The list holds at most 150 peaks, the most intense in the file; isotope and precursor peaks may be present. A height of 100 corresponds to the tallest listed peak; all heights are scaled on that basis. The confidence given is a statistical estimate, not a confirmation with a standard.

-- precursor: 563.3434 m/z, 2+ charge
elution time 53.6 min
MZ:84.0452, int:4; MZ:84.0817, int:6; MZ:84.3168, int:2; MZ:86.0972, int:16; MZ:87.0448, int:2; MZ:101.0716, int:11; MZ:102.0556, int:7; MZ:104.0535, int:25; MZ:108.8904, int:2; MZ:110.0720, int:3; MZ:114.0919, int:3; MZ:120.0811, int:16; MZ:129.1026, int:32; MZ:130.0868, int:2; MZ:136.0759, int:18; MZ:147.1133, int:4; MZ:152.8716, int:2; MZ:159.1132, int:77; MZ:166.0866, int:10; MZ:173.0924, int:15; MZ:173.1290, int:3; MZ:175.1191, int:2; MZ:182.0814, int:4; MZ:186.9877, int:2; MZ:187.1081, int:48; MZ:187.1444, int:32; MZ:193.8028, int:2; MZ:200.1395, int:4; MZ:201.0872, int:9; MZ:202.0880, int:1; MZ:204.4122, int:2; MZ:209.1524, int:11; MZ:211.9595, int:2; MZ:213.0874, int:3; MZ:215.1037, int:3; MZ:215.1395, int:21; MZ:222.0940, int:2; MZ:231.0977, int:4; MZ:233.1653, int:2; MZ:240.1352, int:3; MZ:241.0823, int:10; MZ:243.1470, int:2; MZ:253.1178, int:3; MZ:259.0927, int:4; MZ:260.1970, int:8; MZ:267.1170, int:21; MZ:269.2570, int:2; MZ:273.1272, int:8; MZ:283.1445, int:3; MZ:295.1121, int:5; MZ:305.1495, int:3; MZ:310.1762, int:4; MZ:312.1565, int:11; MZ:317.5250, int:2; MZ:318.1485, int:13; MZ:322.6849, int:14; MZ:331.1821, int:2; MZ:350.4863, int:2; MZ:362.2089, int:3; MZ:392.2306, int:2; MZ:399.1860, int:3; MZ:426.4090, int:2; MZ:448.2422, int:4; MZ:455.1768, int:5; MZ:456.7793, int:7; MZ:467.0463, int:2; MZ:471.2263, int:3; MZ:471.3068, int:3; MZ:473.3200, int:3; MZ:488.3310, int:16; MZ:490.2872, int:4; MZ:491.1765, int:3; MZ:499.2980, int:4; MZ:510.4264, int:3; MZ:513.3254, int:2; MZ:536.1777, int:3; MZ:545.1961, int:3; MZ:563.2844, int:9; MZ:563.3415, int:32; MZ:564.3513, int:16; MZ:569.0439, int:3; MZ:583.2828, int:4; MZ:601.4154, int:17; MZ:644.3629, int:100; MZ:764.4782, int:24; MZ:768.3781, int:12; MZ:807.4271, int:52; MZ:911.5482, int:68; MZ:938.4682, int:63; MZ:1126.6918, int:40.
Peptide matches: {"TLFYLGKRK": "99%"}
Chemical formula: C54H88N14O12
Theoretical neutral mass: 1124.6706 Da
Matched intensity: 30%
Bonds covered: 5 of 8
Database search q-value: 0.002
Source protein: Sterile alpha motif domain-containing protein 9-like (SAMD9L, Q8IVG5)
Protein positions: 1474-1482
Identified fragments:
147.1133 y1
488.3310 y4
601.4154 y5
764.4782 y6
911.5482 y7
215.1395 b2
362.2089 b3
490.2872 b8²⁺
129.1026 y1-H2O
130.0868 y1-NH3
471.3068 y4-NH3
187.1444 a2
563.3415 prec²⁺
84.0817 Imm-K-NH3
86.0972 Imm-L/I
120.0811 Imm-F
136.0759 Imm-Y

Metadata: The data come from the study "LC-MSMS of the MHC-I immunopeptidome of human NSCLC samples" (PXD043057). organism=Homo sapiens. Recorded for this sample: material: lung tumor tissue; clinical group: non-small cell lung carcinoma; extract: MHC class I immunoprecipitation (W6/32), eluted peptides. Protease treatment was omitted before the peptides were measured. The instrument in this experiment was orbitrap.